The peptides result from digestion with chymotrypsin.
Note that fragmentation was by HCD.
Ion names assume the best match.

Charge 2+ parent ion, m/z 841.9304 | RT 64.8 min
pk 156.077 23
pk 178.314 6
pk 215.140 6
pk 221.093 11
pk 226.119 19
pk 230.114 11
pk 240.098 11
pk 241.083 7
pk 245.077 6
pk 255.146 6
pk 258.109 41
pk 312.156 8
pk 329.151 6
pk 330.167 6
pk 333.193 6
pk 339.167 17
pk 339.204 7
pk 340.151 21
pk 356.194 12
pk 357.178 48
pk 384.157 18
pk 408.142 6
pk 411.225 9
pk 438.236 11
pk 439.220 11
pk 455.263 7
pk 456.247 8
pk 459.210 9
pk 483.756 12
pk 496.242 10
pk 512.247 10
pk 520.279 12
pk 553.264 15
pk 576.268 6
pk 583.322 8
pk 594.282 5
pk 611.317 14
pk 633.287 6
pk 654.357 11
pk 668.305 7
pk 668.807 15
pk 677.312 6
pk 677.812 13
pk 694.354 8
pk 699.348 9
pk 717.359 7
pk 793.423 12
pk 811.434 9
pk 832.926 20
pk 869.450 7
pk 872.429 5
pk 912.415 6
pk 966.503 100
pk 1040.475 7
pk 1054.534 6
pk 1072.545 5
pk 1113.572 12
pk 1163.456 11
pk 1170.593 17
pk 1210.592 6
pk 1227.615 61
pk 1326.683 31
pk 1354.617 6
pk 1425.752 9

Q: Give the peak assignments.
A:
ion	m/z
y1	156.077
y2	255.146
y3	356.194
y4	455.263
y5	583.322
y6	654.357
y8	869.450
y9	966.503
y9²⁺	483.756
y10	1113.572
y11	1170.593
y12	1227.615
y13	1326.683
y14	1425.752
b2	258.109
b3	357.178
b4	456.247
b7	717.359
b2-H2O	240.098
b2-NH3	241.083
b3-H2O	339.167
b3-NH3	340.151
b4-H2O	438.236
b4-NH3	439.220
b5-NH3	496.242
b6-NH3	553.264
b7-H2O	699.348
b12-H2O	1210.592
a2	230.114
prec-H2O²⁺	832.926
int. PSQAQ	512.247
int. PSQAQV	611.317

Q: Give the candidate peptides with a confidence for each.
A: QEVVGGFPSQAQVTVH
Confidence: 99%

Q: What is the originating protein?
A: Cholesteryl ester transfer protein (CETP, P11597), residues 326 to 341.

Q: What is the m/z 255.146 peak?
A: The ion observed at m/z 255.146 is y2. It represents the last 2 residues (VH), charge 1+.

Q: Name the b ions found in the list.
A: b2, b3, b4 and b7.